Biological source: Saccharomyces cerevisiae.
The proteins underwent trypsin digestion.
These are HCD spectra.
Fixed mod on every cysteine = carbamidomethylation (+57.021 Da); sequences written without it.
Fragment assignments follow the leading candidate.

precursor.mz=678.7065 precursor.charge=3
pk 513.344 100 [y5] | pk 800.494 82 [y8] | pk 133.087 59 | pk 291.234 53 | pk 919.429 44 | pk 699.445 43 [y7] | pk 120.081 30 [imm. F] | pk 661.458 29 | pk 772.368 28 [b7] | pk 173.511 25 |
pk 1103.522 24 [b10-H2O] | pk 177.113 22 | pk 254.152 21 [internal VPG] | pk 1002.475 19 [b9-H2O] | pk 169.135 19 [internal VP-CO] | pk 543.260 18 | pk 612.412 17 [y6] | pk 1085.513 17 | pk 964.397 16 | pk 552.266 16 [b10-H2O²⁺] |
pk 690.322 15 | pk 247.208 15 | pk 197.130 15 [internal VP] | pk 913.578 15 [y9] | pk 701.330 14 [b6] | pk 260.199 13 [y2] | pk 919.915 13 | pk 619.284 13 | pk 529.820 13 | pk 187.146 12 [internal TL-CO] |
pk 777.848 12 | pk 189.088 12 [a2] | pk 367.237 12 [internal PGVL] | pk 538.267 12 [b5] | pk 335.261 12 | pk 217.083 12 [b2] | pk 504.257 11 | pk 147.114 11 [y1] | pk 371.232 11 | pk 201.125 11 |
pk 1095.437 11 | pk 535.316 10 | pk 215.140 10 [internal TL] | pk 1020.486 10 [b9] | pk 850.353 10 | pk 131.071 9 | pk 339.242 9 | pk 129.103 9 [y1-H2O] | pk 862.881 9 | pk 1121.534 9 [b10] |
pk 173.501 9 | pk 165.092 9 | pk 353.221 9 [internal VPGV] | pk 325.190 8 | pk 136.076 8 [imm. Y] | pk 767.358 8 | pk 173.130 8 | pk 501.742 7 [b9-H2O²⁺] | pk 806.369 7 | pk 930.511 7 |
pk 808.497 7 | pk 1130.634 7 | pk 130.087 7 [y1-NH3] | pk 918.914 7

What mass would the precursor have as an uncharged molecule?
It is 2033.098 Da, since (m/z − 1.00728) × 3 gives that value.

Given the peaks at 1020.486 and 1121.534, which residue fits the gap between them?
Measured gap 101.048 versus residue mass 101.048: a match to threonine (T).

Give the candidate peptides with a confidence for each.
1) SEIAHYAFTTLTSVPGVLK (confidence 0.99)